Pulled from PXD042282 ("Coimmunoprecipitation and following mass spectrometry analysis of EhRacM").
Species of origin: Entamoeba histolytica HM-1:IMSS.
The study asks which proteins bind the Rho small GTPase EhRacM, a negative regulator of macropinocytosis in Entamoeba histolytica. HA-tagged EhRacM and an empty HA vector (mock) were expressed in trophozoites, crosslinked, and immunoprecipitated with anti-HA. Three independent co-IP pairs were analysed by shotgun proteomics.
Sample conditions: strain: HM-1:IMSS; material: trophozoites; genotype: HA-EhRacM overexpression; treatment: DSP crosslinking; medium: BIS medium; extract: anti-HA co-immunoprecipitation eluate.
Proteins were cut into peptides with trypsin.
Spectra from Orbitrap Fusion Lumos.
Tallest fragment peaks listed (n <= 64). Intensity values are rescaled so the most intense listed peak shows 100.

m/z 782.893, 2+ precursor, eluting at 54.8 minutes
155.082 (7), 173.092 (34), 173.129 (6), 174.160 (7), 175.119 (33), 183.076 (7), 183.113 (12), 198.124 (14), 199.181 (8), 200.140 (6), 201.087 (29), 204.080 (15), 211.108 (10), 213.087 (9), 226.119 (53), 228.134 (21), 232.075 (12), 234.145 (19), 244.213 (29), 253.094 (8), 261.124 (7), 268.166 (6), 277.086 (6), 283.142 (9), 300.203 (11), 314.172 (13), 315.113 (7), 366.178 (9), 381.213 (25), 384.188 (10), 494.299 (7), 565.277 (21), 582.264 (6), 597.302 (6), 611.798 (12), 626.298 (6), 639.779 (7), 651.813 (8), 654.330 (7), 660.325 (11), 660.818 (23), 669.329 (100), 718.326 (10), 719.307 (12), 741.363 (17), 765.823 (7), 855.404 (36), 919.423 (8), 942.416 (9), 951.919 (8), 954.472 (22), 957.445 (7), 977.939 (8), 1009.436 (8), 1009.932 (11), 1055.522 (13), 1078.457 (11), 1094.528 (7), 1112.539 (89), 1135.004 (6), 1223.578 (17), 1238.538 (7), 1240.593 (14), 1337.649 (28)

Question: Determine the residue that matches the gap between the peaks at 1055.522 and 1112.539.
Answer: The step is 57.017; glycine (G) has residue mass 57.021 and matches it.

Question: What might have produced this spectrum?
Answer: {"INPQGTVNSC[Carbamidomethyl]IFSK": "high"}

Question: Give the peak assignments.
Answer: 669.329 is y12^2; 1112.539 is y10; 226.119 is int(PQ); 855.404 is y7; 1337.649 is y12; 381.213 is y3; 660.818 is y12-NH3^2; 954.472 is y8; 228.134 is b2; 234.145 is y2; 741.363 is y6; 1223.578 is y11-NH3; 198.124 is int(PQ-CO); 1240.593 is y11; 1055.522 is y9; 611.798 is y11-H2O^2; 660.325 is y12-H2O^2; 384.188 is int(PQGT); 211.108 is b2-NH3; 283.142 is int(PQG); 494.299 is y4; 1094.528 is y10-H2O; 654.330 is y5; 597.302 is int(PQGTVN); 200.140 is a2

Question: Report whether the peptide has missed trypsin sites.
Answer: Zero.

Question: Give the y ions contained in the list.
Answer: y2, y3, y4, y5, y6, y7, y8, y9, y10, y11 and y12.